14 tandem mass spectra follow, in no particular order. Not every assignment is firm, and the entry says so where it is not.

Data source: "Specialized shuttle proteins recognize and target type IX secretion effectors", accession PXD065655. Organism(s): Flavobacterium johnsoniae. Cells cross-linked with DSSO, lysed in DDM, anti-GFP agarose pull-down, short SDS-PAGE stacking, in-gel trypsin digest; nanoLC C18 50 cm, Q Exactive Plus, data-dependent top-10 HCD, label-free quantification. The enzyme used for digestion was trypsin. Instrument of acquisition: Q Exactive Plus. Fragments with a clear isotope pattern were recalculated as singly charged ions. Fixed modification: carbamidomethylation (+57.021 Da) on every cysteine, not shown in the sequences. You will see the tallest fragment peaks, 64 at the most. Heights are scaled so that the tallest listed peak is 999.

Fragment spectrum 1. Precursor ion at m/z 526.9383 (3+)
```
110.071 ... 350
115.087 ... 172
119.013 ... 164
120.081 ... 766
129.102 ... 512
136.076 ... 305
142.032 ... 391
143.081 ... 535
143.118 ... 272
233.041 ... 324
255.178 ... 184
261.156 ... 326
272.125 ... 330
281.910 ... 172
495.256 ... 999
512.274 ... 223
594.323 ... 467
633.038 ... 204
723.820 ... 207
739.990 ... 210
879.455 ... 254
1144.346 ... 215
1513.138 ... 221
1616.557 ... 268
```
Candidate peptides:
1. AAEVDTLGDLVSFNK [90%]
Fragment annotation: a2 = 115.087 | Imm-F = 120.081 | y1-H2O = 129.102 | b2 = 143.081 | y2 = 261.156 | b3 = 272.125 | y4 = 495.256 | y5 = 594.323 | y8 = 879.455

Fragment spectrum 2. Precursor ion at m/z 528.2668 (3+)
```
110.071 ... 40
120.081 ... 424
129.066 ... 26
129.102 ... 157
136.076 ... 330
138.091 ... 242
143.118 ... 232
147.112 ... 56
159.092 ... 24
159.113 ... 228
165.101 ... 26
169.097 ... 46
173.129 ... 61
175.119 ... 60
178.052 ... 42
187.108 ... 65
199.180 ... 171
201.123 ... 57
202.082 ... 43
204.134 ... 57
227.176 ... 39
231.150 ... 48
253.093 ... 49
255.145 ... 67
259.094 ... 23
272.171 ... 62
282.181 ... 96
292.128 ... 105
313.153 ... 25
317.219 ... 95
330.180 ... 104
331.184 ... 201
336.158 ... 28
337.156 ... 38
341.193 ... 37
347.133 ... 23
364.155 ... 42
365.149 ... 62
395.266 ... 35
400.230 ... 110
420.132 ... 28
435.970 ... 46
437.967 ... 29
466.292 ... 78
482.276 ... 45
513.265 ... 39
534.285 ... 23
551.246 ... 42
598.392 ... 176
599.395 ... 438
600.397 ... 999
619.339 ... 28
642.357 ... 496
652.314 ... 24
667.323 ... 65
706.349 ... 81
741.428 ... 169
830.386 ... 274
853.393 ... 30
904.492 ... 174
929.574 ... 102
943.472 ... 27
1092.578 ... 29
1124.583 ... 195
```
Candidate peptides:
1. SVSNYQYVIEQPR [99%]
Fragment annotation: Imm-Y = 136.076 | a2 = 159.113 | b2-H2O = 169.097 | y1 = 175.119 | b2 = 187.108 | y2-NH3 = 255.145 | y2 = 272.171 | y3 = 400.230 | b5 = 551.246 | y5 = 642.357 | y6 = 741.428 | y7 = 904.492

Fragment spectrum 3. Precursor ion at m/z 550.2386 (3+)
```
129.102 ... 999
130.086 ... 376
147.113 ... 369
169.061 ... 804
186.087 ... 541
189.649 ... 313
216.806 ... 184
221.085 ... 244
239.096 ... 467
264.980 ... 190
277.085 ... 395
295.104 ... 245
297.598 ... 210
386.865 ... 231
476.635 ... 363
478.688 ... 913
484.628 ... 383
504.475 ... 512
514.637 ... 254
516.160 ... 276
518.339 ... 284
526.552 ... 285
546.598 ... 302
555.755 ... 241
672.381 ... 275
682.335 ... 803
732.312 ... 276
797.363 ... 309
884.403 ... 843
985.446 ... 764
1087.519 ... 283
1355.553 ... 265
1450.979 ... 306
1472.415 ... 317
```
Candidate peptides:
1. GQM(ox)ETTTSDYDKEK [90%]
Fragment annotation: y1-H2O = 129.102 | y1-NH3 = 130.086 | y1 = 147.113 | b2-NH3 = 169.061 | b2 = 186.087 | y5 = 682.335 | y12++ = 732.312 | y6 = 797.363 | y7 = 884.403 | y8 = 985.446

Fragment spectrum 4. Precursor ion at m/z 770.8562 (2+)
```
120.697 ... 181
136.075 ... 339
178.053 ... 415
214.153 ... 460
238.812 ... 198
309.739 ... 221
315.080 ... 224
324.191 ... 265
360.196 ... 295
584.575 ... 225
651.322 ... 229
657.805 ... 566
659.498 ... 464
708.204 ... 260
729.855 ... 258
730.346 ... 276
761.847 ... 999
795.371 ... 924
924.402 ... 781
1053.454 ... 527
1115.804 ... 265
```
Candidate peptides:
1. QLVM(ox)EEGSYQGQR [90%]
Fragment annotation: Imm-Y = 136.075 | a2 = 214.153 | b3-NH3 = 324.191 | y3 = 360.196 | y5 = 651.322 | prec-H2O++ = 761.847 | y7 = 795.371 | y8 = 924.402 | b9 = 1053.454

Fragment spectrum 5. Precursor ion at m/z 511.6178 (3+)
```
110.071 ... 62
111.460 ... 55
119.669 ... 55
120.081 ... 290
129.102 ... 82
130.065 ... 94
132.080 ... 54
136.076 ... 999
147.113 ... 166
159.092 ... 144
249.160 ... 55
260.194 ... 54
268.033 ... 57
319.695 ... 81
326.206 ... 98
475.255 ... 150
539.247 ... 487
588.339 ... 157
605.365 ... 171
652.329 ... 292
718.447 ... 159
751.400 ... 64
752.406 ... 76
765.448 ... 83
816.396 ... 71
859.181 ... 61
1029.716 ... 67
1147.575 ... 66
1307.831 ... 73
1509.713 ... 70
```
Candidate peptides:
1. KYTVLLYLSSM(ox)AK [90%]
Fragment annotation: y1-H2O = 129.102 | Imm-Y = 136.076 | y1 = 147.113 | b4-NH3 = 475.255 | y5 = 539.247 | b5-NH3 = 588.339 | b5 = 605.365 | y6 = 652.329 | b6 = 718.447 | y7-CH4SO = 751.400

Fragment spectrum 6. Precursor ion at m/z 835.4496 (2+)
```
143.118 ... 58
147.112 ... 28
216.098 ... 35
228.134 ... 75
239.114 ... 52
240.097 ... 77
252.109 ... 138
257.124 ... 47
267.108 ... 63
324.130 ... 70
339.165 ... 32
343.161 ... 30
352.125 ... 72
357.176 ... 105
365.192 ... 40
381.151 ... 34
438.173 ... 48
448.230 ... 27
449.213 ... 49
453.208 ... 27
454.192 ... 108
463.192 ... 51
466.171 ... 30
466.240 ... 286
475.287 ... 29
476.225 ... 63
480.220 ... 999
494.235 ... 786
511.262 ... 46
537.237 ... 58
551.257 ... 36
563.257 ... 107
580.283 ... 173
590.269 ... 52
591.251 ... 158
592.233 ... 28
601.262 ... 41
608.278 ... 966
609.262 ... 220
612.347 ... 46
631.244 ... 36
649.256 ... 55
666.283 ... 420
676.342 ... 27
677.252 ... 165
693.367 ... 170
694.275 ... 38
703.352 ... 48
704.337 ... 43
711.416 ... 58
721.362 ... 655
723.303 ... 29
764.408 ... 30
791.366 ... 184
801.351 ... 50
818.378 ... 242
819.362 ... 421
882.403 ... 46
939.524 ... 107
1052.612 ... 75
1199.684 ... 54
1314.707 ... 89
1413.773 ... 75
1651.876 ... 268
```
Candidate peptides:
1. QQVDFLLDVHNTIK [90%]
Fragment annotation: y1 = 147.112 | b2-H2O = 239.114 | b2-NH3 = 240.097 | b2 = 257.124 | b3-NH3 = 339.165 | b4-H2O = 453.208 | b4-NH3 = 454.192 | y4 = 475.287 | b5-NH3 = 601.262 | y5 = 612.347 | y6 = 711.416 | y8 = 939.524 | y9 = 1052.612 | y10 = 1199.684 | y11 = 1314.707 | y12 = 1413.773

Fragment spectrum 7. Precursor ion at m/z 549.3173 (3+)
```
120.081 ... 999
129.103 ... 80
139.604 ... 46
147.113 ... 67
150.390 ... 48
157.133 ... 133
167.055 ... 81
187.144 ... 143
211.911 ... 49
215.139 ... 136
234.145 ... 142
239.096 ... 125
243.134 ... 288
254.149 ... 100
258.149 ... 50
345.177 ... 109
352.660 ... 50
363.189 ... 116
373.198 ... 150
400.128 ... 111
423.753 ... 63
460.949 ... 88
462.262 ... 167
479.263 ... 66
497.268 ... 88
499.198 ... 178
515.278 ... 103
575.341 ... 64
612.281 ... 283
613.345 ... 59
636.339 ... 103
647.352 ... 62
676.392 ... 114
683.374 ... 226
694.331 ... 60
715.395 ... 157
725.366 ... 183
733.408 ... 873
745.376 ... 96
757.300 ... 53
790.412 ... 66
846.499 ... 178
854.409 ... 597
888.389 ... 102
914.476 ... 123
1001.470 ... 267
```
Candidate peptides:
1. ITTGAAVSVIGTLVESK [99%]
Fragment annotation: y1-H2O = 129.103 | y1 = 147.113 | a2 = 187.144 | b2 = 215.139 | y2 = 234.145 | y3-H2O = 345.177 | y3 = 363.189 | y8++ = 423.753 | y4 = 462.262 | b6-H2O = 497.268 | b6 = 515.278 | y5 = 575.341 | y6 = 676.392 | b8-H2O = 683.374 | y7-H2O = 715.395 | y7 = 733.408 | y8 = 846.499

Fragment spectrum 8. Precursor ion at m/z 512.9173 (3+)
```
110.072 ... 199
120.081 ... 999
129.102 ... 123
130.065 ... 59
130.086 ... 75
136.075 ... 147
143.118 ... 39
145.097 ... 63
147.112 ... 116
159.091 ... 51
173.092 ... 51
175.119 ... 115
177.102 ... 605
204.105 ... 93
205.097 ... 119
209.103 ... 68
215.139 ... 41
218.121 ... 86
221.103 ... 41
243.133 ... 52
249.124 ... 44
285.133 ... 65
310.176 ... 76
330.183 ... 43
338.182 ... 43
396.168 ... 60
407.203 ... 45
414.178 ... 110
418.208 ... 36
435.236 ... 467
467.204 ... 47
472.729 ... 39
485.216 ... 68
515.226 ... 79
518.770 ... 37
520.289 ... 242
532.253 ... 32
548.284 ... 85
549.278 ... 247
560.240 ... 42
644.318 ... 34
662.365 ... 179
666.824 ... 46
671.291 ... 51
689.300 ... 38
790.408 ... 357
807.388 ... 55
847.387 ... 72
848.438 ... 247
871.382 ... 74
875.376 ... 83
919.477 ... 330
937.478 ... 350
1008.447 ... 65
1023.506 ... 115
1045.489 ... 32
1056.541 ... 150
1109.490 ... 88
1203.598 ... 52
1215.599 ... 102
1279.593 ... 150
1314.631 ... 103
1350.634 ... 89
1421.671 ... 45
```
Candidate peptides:
1. GFEFHAWLNPYR [99%]
Fragment annotation: Imm-H = 110.072 | Imm-F = 120.081 | Imm-Y = 136.075 | Imm-W = 159.091 | y1 = 175.119 | a2 = 177.102 | b2 = 205.097 | internal HA = 209.103 | y3++ = 218.121 | internal FH = 285.133 | y2 = 338.182 | internal EFH-H2O = 396.168 | internal EFH = 414.178 | y3-NH3 = 418.208 | y3 = 435.236 | internal EFHA = 485.216 | y4-NH3 = 532.253 | y4 = 549.278 | y5 = 662.365 | y10++ = 666.824 | b6-H2O = 671.291 | b6 = 689.300 | a7 = 847.387 | y6 = 848.438 | b7 = 875.376 | y7 = 919.477 | y8 = 1056.541 | y9 = 1203.598 | y10-H2O = 1314.631

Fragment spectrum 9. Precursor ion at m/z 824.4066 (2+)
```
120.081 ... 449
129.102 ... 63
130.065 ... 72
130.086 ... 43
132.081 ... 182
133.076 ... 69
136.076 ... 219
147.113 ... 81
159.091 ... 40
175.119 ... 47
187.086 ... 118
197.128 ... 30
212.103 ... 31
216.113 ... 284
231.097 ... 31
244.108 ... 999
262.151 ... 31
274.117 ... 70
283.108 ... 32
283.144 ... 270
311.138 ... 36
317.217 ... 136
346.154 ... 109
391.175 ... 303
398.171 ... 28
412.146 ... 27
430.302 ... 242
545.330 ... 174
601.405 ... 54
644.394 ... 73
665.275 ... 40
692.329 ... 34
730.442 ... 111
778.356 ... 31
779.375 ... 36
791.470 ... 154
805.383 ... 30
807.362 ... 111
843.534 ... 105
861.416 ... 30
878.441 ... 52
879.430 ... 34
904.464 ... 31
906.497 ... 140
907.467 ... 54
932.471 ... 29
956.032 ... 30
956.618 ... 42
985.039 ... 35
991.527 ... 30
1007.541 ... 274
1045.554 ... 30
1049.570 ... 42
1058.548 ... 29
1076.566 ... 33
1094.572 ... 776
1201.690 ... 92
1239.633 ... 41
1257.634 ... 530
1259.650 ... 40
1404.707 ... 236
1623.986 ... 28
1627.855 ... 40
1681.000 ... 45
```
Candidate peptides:
1. GWFYSTDFVDIGIK [99%]
Fragment annotation: Imm-F = 120.081 | y1-H2O = 129.102 | y1-NH3 = 130.086 | Imm-Y = 136.076 | y1 = 147.113 | Imm-W = 159.091 | a2 = 216.113 | b2 = 244.108 | internal FY-CO = 283.144 | internal FY = 311.138 | y3 = 317.217 | b3 = 391.175 | internal FYS = 398.171 | y4 = 430.302 | y5 = 545.330 | y6 = 644.394 | y7 = 791.470 | y8 = 906.497 | y9 = 1007.541 | y10-H2O = 1076.566 | y10 = 1094.572 | y11-H2O = 1239.633 | y11 = 1257.634 | y12 = 1404.707

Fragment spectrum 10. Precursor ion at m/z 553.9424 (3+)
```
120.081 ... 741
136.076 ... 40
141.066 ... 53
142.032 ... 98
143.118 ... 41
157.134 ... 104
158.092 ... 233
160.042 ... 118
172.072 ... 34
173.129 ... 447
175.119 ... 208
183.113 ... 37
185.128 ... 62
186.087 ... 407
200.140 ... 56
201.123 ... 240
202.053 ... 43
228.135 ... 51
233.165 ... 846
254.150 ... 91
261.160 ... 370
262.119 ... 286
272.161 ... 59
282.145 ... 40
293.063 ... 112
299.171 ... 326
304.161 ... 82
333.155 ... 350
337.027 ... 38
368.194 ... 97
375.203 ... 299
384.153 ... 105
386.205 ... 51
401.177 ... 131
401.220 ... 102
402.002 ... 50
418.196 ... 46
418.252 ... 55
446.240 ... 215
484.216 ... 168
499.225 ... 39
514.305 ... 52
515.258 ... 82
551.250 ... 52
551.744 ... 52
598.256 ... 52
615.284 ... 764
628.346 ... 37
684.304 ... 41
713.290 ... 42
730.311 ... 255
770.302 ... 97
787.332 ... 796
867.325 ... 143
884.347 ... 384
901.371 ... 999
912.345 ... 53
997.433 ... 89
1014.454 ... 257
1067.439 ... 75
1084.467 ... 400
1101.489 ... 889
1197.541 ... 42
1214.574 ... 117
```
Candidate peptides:
1. KIM(ox)GSIPM(ox)PSNPAER [85%]
Fragment annotation: y1-NH3 = 158.092 | y1 = 175.119 | y2 = 304.161 | y3 = 375.203 | b4 = 446.240 | y9-NH3++ = 499.225 | b5-H2O = 515.258 | b6-H2O = 628.346 | y9-NH3 = 997.433 | y9 = 1014.454 | y11-NH3 = 1197.541 | y11 = 1214.574

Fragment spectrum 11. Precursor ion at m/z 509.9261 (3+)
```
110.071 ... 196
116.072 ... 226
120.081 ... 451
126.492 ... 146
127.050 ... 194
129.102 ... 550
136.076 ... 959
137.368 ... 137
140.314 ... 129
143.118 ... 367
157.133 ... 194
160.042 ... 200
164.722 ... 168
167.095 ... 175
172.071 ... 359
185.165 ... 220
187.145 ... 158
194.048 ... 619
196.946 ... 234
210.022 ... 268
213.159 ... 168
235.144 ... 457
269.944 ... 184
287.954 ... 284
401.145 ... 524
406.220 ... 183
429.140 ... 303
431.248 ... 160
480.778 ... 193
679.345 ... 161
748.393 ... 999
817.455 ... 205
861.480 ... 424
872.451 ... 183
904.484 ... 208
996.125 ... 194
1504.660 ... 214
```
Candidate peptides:
1. KKEIQNYM(ox)AAMGK [65%]
2. KKEIQNYMAAM(ox)GK [25%]
These differ only in where the modification sits.
Fragment annotation (best match): b2++ = 129.102 | Imm-Y = 136.076 | y4 = 406.220 | b7 = 904.484

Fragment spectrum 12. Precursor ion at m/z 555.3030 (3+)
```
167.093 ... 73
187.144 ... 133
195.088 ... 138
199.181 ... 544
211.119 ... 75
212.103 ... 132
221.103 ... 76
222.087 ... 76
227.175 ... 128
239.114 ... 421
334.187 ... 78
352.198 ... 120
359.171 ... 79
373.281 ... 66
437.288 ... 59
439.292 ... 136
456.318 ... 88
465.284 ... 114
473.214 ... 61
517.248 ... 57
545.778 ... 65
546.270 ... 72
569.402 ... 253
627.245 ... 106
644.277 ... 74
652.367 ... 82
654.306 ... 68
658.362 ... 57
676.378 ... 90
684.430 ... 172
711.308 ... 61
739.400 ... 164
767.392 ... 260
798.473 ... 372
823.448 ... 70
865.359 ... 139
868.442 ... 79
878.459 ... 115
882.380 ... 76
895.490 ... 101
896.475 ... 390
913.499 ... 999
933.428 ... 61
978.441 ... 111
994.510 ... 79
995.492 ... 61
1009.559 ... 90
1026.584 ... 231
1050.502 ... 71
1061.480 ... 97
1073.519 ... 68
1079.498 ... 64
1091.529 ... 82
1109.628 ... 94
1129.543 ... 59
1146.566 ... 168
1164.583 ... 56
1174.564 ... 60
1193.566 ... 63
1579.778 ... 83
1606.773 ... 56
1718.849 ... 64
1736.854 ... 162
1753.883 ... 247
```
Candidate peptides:
1. GDIVTAGLLSM(ox)KSDIK [60%]
Fragment annotation: none made

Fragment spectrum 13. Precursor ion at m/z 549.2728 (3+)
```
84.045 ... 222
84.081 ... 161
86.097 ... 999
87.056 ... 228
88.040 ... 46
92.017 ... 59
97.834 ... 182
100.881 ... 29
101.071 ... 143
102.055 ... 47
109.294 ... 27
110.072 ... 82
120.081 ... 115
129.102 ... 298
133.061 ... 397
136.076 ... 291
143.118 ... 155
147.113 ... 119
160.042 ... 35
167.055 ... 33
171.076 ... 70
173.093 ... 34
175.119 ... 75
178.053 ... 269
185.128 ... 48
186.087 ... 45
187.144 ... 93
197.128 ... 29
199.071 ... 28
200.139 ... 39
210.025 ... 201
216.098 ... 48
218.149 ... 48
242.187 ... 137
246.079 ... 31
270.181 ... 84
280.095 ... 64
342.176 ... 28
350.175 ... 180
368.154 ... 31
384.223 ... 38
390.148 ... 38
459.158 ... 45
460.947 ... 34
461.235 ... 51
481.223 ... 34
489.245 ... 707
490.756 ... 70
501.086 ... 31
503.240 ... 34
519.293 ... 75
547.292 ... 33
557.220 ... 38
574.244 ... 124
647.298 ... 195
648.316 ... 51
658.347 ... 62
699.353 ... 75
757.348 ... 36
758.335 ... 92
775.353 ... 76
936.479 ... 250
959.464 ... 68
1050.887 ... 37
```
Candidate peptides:
1. TSEANAIAIQGENEAK [90%]
Fragment annotation: Imm-E-H2O = 84.045 | Imm-K-NH3 = 84.081 | Imm-L/I = 86.097 | Imm-N = 87.056 | Imm-Q = 101.071 | Imm-E = 102.055 | y1-H2O = 129.102 | y1 = 147.113 | b2-H2O = 171.076 | y2-H2O = 200.139 | y2 = 218.149 | y4 = 461.235 | b6-NH3 = 557.220 | b6 = 574.244 | y6 = 647.298 | y7-H2O = 757.348 | y7-NH3 = 758.335 | y7 = 775.353 | y9 = 959.464

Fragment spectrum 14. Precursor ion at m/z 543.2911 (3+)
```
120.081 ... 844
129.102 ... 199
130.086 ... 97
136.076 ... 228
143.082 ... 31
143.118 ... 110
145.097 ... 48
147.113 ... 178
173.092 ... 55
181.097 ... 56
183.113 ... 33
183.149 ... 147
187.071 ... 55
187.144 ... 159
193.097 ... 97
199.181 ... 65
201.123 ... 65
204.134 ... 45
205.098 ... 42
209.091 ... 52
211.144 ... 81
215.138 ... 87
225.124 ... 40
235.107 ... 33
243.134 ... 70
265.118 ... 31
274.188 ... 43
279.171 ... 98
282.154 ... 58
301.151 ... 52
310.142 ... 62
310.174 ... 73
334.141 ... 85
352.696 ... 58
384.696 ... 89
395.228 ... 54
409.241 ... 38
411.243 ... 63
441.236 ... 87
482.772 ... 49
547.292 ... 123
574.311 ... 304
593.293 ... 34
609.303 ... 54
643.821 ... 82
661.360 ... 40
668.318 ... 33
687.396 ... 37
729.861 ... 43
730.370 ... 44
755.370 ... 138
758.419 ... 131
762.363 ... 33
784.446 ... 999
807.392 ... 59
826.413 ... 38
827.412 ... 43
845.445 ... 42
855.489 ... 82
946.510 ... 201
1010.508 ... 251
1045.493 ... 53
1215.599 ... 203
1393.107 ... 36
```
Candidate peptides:
1. QPTIDAFAPLYHVR [90%]
Fragment annotation: Imm-F = 120.081 | Imm-Y = 136.076 | internal PL-CO = 183.149 | internal DA = 187.071 | internal TI-CO = 187.144 | b2-NH3 = 209.091 | internal PL = 211.144 | internal TI = 215.138 | y2 = 274.188 | b3-NH3 = 310.142 | internal DAF = 334.141 | y3 = 411.243 | y4 = 574.311 | y5 = 687.396 | b7-H2O = 755.370 | y6 = 784.446 | b8-H2O = 826.413 | y7 = 855.489